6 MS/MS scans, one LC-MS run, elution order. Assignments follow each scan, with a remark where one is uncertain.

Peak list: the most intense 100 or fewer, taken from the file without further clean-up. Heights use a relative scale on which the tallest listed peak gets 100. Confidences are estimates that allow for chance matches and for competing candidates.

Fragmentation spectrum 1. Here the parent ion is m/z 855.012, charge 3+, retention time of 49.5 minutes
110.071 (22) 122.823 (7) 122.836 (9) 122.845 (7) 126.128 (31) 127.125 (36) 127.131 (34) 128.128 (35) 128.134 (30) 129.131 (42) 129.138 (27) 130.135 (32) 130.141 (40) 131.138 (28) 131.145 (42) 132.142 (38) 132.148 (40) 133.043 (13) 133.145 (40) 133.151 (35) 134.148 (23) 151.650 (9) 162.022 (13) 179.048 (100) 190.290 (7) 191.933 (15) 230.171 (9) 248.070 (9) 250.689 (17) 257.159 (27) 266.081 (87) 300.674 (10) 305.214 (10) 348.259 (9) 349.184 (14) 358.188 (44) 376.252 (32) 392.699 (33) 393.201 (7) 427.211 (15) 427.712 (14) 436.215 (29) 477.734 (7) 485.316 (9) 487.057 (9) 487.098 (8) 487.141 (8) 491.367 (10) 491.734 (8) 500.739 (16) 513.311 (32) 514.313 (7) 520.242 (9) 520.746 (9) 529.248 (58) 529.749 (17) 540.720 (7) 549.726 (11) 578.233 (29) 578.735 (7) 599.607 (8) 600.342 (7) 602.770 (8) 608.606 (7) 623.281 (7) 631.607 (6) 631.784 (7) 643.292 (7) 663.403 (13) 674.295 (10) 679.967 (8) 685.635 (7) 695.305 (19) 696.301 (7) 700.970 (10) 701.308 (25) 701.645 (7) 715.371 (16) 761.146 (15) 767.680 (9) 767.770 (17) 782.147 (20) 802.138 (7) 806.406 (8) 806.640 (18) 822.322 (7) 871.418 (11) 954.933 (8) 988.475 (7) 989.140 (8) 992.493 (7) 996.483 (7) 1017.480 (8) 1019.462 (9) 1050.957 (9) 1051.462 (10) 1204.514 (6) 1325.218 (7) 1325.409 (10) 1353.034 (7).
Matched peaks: 179.048 -> y1; 266.081 -> y2; 1204.514 -> y10; 376.252 -> b1; 513.311 -> b2; 257.159 -> b2^2+; 600.342 -> b3; 300.674 -> b3^2+; 715.371 -> b4; 358.188 -> b4^2+; 549.726 -> b7^2+; 578.233 -> b8^2+; 248.070 -> y2-H2O; 349.184 -> b4-H2O^2+; 392.699 -> b5-H3PO4^2+; 871.418 -> b6-H3PO4; 436.215 -> b6-H3PO4^2+; 500.739 -> b7-H3PO4^2+; 540.720 -> b7-H2O^2+; 529.248 -> b8-H3PO4^2+; 602.770 -> b9-H3PO4^2+; 695.305 -> b11-H3PO4^2+; 1050.957 -> b17-H3PO4^2+; 348.259 -> a1; 485.316 -> a2; 110.071 -> immonium H; 133.043 -> immonium C(cam); 305.214 -> cleaved tag; 126.128 -> reporter; 127.125 -> reporter; 127.131 -> reporter; 128.128 -> reporter; 128.134 -> reporter; 129.131 -> reporter; 129.138 -> reporter; 130.135 -> reporter; 130.141 -> reporter; 131.138 -> reporter; 131.145 -> reporter; 132.142 -> reporter; 132.148 -> reporter; 133.145 -> reporter; 133.151 -> reporter; 134.148 -> reporter; 393.201 -> b5-H3PO4^2+ isotope; 514.313 -> b2 isotope; 529.749 -> b8-H3PO4^2+ isotope; 578.735 -> b8^2+ isotope; 1051.462 -> b17-H3PO4^2+ isotope
First choice: [TMTpro]-AHSDS[Phospho]SEGM[Oxidation]GQVNHTMEVSC[Carbamidomethyl] (confidence 0.90) / [TMTpro]-AHSDSS[Phospho]EGM[Oxidation]GQVNHTMEVSC[Carbamidomethyl] (confidence 0.05)
Matched intensity: 72%
Stretches of unproven order: S5-E7, M9-G10, Q11-V18

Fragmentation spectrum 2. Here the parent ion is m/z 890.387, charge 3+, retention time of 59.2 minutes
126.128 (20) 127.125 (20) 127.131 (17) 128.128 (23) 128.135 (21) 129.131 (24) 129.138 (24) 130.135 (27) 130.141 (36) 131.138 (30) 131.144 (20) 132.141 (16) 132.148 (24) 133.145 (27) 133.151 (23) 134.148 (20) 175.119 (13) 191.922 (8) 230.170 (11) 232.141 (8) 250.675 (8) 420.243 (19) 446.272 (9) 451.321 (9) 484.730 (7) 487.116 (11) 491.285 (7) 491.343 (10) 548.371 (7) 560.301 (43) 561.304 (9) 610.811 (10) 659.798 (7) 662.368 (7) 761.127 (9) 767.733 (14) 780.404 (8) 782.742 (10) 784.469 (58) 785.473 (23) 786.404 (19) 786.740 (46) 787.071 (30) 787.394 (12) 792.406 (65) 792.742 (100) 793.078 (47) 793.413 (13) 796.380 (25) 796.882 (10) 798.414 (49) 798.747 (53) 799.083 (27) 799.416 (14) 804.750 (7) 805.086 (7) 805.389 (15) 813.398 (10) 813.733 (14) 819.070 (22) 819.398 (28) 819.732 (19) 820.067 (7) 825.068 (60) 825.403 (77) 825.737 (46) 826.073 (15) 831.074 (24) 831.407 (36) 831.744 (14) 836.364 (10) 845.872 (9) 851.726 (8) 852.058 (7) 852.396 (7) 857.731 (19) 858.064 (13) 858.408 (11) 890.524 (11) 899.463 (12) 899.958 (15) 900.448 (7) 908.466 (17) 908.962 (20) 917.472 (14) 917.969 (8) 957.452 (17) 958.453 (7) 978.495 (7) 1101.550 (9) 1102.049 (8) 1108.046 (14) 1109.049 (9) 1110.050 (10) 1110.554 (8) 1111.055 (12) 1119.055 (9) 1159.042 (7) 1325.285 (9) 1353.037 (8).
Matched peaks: 175.119 -> y1; 232.141 -> y2; 446.272 -> y4; 784.469 -> y8; 420.243 -> b1; 491.285 -> b2; 484.730 -> b6^2+; 957.452 -> y19-H3PO4^2+; 560.301 -> b3-H3PO4; 659.798 -> b10-H3PO4^2+; 857.731 -> p-H3PO4^3+; 126.128 -> reporter; 127.125 -> reporter; 127.131 -> reporter; 128.128 -> reporter; 128.135 -> reporter; 129.131 -> reporter; 129.138 -> reporter; 130.135 -> reporter; 130.141 -> reporter; 131.138 -> reporter; 131.144 -> reporter; 132.141 -> reporter; 132.148 -> reporter; 133.145 -> reporter; 133.151 -> reporter; 134.148 -> reporter; 561.304 -> b3-H3PO4 isotope; 785.473 -> y8 isotope; 858.064 -> p-H3PO4^3+ isotope
First choice: [TMTpro]-DAS[Phospho]PGRGSHS[Phospho]QSSS[Phospho]PGALTLGR (confidence 0.45) / [TMTpro]-DAS[Phospho]PGRGSHSQSS[Phospho]S[Phospho]PGALTLGR (confidence 0.25) / [TMTpro]-DAS[Phospho]PGRGSHSQS[Phospho]SS[Phospho]PGALTLGR (confidence 0.15)

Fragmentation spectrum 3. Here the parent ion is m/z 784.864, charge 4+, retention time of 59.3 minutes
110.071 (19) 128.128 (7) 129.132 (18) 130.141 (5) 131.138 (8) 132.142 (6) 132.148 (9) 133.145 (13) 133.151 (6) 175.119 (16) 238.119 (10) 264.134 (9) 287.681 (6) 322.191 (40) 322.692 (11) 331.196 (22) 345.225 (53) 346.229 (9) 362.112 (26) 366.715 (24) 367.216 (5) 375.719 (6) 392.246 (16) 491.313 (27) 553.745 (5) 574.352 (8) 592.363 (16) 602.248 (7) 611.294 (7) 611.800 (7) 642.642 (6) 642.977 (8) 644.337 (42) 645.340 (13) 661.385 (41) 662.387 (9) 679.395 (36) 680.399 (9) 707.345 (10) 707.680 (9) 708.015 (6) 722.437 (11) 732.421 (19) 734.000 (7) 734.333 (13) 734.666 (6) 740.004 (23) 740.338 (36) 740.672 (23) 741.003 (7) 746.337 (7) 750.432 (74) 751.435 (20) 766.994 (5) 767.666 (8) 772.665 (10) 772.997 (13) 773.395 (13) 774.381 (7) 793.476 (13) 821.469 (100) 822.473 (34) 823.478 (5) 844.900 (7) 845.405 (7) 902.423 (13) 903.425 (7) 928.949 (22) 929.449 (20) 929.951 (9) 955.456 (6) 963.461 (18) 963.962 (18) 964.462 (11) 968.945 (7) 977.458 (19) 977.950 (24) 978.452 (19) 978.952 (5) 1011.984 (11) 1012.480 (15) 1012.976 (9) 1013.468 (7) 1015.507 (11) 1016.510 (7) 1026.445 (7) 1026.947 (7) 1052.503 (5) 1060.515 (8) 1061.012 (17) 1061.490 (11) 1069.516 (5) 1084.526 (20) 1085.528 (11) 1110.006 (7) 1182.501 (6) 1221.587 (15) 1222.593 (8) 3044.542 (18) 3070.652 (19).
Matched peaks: 175.119 -> y1; 345.225 -> y3; 644.337 -> y6; 902.423 -> y8; 1015.507 -> y9; 1182.501 -> y10; 772.665 -> y20^3+; 392.246 -> b1; 491.313 -> b2; 592.363 -> b3; 679.395 -> b4; 750.432 -> b5; 821.469 -> b6; 1084.526 -> y10-H3PO4; 1221.587 -> y11-H3PO4; 611.294 -> y11-H3PO4^2+; 574.352 -> b3-H2O; 661.385 -> b4-H2O; 732.421 -> b5-H2O; 722.437 -> a5; 793.476 -> a6; 110.071 -> immonium H; 128.128 -> reporter; 129.132 -> reporter; 130.141 -> reporter; 131.138 -> reporter; 132.142 -> reporter; 132.148 -> reporter; 133.145 -> reporter; 133.151 -> reporter; 346.229 -> y3 isotope; 611.800 -> y11-H3PO4^2+ isotope; 645.340 -> y6 isotope; 662.387 -> b4-H2O isotope; 680.399 -> b4 isotope; 751.435 -> b5 isotope; 772.997 -> y20^3+ isotope; 822.473 -> b6 isotope; 823.478 -> b6 2nd isotope; 903.425 -> y8 isotope; 1016.510 -> y9 isotope; 1085.528 -> y10-H3PO4 isotope; 1222.593 -> y11-H3PO4 isotope
First choice: [TMTpro]-SVTSAAPPSPATT[Phospho]HQHS[Phospho]LEEPSN[Deamidated]GIR (confidence 0.90)
Matched intensity: 53%
Stretches of unproven order: P7-H16, P21-N23, G24-I25

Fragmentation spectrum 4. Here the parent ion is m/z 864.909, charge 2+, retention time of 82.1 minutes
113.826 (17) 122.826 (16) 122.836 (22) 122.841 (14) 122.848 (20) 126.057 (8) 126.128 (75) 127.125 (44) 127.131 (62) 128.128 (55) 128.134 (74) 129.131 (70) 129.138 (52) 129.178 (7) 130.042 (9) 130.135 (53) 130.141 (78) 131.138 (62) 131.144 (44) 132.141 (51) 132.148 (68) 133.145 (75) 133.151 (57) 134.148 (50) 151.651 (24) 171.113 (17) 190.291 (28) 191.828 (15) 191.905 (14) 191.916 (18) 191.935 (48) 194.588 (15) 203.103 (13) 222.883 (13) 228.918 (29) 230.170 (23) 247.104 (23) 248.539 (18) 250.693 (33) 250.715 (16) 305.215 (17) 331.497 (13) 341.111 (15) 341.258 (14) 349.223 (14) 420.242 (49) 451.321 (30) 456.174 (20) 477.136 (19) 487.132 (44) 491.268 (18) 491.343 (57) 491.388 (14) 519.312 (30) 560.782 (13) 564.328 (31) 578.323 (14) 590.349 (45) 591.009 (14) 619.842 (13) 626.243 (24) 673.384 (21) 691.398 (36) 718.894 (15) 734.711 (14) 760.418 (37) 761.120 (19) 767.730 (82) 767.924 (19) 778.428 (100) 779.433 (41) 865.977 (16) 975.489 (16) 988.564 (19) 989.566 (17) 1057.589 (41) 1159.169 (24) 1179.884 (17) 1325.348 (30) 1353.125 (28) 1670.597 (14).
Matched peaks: 247.104 -> y2; 420.242 -> b1; 519.312 -> b2; 590.349 -> b3; 691.398 -> b4; 778.428 -> b5; 988.564 -> b7; 673.384 -> b4-H2O; 760.418 -> b5-H2O; 1057.589 -> b8-H3PO4; 305.215 -> cleaved tag; 126.128 -> reporter; 127.125 -> reporter; 127.131 -> reporter; 128.128 -> reporter; 128.134 -> reporter; 129.131 -> reporter; 129.138 -> reporter; 130.135 -> reporter; 130.141 -> reporter; 131.138 -> reporter; 131.144 -> reporter; 132.141 -> reporter; 132.148 -> reporter; 133.145 -> reporter; 133.151 -> reporter; 134.148 -> reporter; 779.433 -> b5 isotope; 989.566 -> b7 isotope
First choice: [TMTpro]-DVATSPIS[Phospho]PTENN (confidence 0.95)
Matched intensity: 57%
Stretches of unproven order: P6-I7, S8-E11

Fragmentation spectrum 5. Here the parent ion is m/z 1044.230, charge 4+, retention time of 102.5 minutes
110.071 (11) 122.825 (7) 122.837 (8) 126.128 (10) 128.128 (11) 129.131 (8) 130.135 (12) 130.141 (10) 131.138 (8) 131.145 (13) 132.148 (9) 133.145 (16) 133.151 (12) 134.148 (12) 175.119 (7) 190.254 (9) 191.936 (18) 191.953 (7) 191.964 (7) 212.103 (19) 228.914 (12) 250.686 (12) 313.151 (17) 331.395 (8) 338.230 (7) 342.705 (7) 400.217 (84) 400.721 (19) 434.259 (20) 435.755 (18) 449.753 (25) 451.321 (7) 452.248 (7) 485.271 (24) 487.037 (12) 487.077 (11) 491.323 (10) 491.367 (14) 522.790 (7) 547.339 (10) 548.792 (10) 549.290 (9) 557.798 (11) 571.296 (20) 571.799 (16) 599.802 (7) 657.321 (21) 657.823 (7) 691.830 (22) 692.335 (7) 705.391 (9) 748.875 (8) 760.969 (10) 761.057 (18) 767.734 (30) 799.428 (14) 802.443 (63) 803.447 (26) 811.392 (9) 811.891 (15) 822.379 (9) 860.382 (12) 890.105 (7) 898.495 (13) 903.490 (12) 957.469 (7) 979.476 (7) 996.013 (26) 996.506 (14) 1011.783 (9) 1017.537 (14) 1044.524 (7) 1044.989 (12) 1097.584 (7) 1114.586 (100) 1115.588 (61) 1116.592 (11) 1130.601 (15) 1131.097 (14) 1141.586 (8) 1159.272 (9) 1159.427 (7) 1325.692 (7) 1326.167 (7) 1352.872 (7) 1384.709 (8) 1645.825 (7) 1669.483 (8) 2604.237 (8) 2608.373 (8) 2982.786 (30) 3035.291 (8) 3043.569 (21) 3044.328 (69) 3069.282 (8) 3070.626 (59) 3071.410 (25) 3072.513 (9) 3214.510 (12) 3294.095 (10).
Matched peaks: 175.119 -> y1; 705.391 -> y7; 802.443 -> y8; 903.490 -> y9; 452.248 -> y9^2+; 1017.537 -> y10; 1114.586 -> y11; 557.798 -> y11^2+; 1384.709 -> y14; 1011.783 -> y29^3+; 434.259 -> b1; 547.339 -> b2; 342.705 -> b3^2+; 799.428 -> b4; 400.217 -> b4^2+; 898.495 -> b5; 449.753 -> b5^2+; 485.271 -> b6^2+; 1141.586 -> b8; 571.296 -> b8^2+; 599.802 -> b9^2+; 657.321 -> b10^2+; 548.792 -> y11-H2O^2+; 691.830 -> b11-H3PO4^2+; 860.382 -> b14-H3PO4^2+; 212.103 -> internal PN; 313.151 -> internal PNT; 110.071 -> immonium H; 126.128 -> reporter; 128.128 -> reporter; 129.131 -> reporter; 130.135 -> reporter; 130.141 -> reporter; 131.138 -> reporter; 131.145 -> reporter; 132.148 -> reporter; 133.145 -> reporter; 133.151 -> reporter; 134.148 -> reporter; 400.721 -> b4^2+ isotope; 549.290 -> y11-H2O^2+ isotope; 571.799 -> b8^2+ isotope; 657.823 -> b10^2+ isotope; 692.335 -> b11-H3PO4^2+ isotope; 803.447 -> y8 isotope; 1115.588 -> y11 isotope; 1116.592 -> y11 2nd isotope
First choice: [TMTpro]-EIHDVAGDGDS[Phospho]LGS[Phospho]PGPTRS[Phospho]PSLGNVPNTPASTISAR (confidence 0.70) / [TMTpro]-EIHDVAGDGDS[Phospho]LGS[Phospho]PGPTRSPS[Phospho]LGNVPNTPASTISAR (confidence 0.15) / [TMTpro]-EIHDVAGDGDS[Phospho]LGS[Phospho]PGPT[Phospho]RSPSLGNVPNTPASTISAR (confidence 0.10)

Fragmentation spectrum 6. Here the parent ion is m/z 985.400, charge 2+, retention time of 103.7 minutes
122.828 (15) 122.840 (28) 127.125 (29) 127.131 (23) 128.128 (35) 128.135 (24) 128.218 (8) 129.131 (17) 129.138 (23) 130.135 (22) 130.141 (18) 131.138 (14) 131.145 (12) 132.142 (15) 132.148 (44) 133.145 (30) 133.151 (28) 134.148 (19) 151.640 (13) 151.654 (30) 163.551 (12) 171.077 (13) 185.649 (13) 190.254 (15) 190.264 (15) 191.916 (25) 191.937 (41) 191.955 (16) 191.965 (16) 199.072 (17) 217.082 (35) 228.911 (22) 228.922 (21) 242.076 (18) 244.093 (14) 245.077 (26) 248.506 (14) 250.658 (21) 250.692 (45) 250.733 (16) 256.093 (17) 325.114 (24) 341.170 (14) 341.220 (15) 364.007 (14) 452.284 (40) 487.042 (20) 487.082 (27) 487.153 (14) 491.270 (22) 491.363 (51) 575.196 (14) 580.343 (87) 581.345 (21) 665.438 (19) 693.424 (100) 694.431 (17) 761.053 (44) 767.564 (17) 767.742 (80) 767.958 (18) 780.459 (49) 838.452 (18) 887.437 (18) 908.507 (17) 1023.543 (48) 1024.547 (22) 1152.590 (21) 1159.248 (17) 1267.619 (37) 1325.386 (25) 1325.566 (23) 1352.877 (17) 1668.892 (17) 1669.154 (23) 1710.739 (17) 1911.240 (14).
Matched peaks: 452.284 -> b1; 580.343 -> b2; 693.424 -> b3; 780.459 -> b4; 908.507 -> b5; 1023.543 -> b6; 1152.590 -> b7; 1267.619 -> b8; 245.077 -> y2-H2O; 665.438 -> a3; 127.125 -> reporter; 127.131 -> reporter; 128.128 -> reporter; 128.135 -> reporter; 129.131 -> reporter; 129.138 -> reporter; 130.135 -> reporter; 130.141 -> reporter; 131.138 -> reporter; 131.145 -> reporter; 132.142 -> reporter; 132.148 -> reporter; 133.145 -> reporter; 133.151 -> reporter; 134.148 -> reporter; 581.345 -> b2 isotope; 694.431 -> b3 isotope; 1024.547 -> b6 isotope
First choice: [TMTpro]-FQISQDEDGS[Phospho]ESED (confidence 0.65) / [TMTpro]-FQISQDEDGSES[Phospho]ED (confidence 0.30)

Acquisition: Species sampled: Mus musculus. Recorded for this sample: material: whole brain; time: postnatal day 21; extract: phosphopeptide immunoaffinity enrichment. Digested with trypsin. Measured on Orbitrap Fusion (HCD).